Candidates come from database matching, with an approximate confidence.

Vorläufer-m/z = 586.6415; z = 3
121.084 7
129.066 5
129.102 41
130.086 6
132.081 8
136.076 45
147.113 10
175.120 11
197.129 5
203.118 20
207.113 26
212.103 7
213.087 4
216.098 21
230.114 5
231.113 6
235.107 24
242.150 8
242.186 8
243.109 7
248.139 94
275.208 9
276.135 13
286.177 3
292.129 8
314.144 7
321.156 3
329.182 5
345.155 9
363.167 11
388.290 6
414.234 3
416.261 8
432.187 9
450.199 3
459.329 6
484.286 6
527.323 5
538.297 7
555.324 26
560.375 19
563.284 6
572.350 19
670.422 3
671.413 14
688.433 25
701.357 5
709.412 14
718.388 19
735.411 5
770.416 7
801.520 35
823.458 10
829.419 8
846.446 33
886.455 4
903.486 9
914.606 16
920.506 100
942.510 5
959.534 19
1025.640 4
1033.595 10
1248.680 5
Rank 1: [+57.0215]-AFSFSQLPNHGVGLAR
ID confidence: 0.80
Next best: something else, 0.20
Neutral mass: 1756.903 Da
Annotated peaks: 129.066: b1, 175.120: y1, 242.150: int. GLA, 248.139: a2, 276.135: b2, 329.182: int. SQL, 345.155: b3-H2O, 363.167: b3, 416.261: y4, 450.199: int. SFSQ, 555.324: y6-NH3, 572.350: y6, 709.412: y7, 823.458: y8, 903.486: y9-NH3, 920.506: y9, 1033.595: y10, 1248.680: y12

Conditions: The proteins had been digested by trypsin.